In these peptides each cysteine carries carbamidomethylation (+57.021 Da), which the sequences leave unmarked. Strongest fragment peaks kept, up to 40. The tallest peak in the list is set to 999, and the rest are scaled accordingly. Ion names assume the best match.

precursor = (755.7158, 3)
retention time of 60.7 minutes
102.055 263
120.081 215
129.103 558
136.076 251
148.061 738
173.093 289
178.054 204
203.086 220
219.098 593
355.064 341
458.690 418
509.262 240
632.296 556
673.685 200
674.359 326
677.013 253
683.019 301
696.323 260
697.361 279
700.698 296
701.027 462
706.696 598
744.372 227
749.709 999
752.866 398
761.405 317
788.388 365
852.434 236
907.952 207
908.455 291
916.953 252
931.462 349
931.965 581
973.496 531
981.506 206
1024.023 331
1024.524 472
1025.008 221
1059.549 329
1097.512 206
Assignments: [(749.709, "precursor-18(3+)"), (148.061, "y1"), (219.098, "y2"), (632.296, "b10(2+)"), (973.496, "b16(2+)"), (1024.524, "b17(2+)+i"), (752.866, "b12(2+)"), (788.388, "b13(2+)"), (1024.023, "b17(2+)"), (1059.549, "b18(2+)"), (674.359, "y17(3+)"), (761.405, "y7"), (908.455, "b15-18(2+)+i"), (173.093, "internal-TA"), (102.055, "a1"), (696.323, "b11(2+)"), (916.953, "b15(2+)"), (509.262, "b8(2+)"), (852.434, "b14(2+)"), (744.372, "y7-17"), (907.952, "b15-18(2+)")]
Peptide: EDSKRWSKMDQLAKELTAE (99%)
Mods: none
Calculated monoisotopic mass: 2264.1107 Da
Precursor error: +6.6 ppm
Intensity explained: 57%
Bonds covered: 11 of 18
Protein: Chromogranin-A (CHGA, P10645)
Species: Homo sapiens
Stretches of unproven order: E1-D2, S3-K8, M9-D10

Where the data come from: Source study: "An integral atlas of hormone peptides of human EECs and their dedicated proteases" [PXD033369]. The sample was prepared from Homo sapiens. Sample conditions: genotype: wild type. No protease step here; the peptides were measured undigested. Instrument for these spectra: Orbitrap Exploris 480.